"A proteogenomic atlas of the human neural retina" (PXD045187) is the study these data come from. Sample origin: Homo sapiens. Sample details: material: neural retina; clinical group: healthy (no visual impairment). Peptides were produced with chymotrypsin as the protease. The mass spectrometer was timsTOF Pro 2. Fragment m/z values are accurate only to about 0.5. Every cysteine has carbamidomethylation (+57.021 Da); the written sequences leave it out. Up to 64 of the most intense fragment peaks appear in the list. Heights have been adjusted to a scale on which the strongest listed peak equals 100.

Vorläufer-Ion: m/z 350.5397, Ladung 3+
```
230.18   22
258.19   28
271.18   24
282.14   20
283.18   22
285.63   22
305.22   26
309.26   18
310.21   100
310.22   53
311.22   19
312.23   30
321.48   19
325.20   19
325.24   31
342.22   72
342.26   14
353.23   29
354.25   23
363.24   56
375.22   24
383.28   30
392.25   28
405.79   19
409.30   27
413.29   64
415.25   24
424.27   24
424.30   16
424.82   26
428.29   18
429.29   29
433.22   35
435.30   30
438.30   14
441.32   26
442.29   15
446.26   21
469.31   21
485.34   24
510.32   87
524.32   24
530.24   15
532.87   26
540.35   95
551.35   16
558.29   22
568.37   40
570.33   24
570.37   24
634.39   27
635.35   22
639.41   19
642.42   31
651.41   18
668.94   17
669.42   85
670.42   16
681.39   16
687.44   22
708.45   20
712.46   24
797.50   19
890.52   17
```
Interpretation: ANRVVVTKY
Confidence: strong, 95%
Modifications: none
Elemental formula: C47H80N14O13
Monoisotopic mass: 1048.6029 Da
Precursor mass error: -5.4 ppm
Bonds covered: 6 of 8
Protein: Splicing factor U2AF 65 kDa subunit (U2AF2, P26368)
Residues: 455-463
Protein's organism: Homo sapiens
Fragment ions: 310.21 [y2], 510.32 [y4], 305.22 [y5^2], 708.45 [y6], 433.22 [y7^2], 342.22 [b3], 441.32 [b4], 540.35 [b5], 639.41 [b6], 325.20 [b3-NH3]